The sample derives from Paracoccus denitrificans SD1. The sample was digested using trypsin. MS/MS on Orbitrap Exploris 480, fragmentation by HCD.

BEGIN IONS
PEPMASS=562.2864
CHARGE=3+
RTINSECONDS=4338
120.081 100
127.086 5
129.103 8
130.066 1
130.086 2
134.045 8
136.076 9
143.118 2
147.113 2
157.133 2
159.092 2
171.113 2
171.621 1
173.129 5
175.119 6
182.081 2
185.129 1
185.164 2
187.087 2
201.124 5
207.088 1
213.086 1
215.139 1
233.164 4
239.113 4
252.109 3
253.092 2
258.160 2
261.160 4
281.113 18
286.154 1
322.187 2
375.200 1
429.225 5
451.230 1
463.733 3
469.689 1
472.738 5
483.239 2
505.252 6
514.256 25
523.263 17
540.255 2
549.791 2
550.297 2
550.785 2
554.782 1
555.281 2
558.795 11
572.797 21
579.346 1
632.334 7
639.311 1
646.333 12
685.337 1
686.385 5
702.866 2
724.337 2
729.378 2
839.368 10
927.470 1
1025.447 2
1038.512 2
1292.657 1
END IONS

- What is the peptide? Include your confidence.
  HNLINHQSTVFLFD
Estimated probability: 99%

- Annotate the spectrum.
  immonium F 120.081; y1 134.045; internal TV-CO 173.129; internal TV 201.124; internal FL-CO 233.164; b2 252.109; internal FL 261.160; y2 281.113; b7++ 429.225; b8-H2O++ 463.733; b8++ 472.738; b9-H2O++ 514.256; b9++ 523.263; b10++ 572.797; b11++ 646.333; b12++ 702.866; b6 729.378

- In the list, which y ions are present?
  y1 and y2.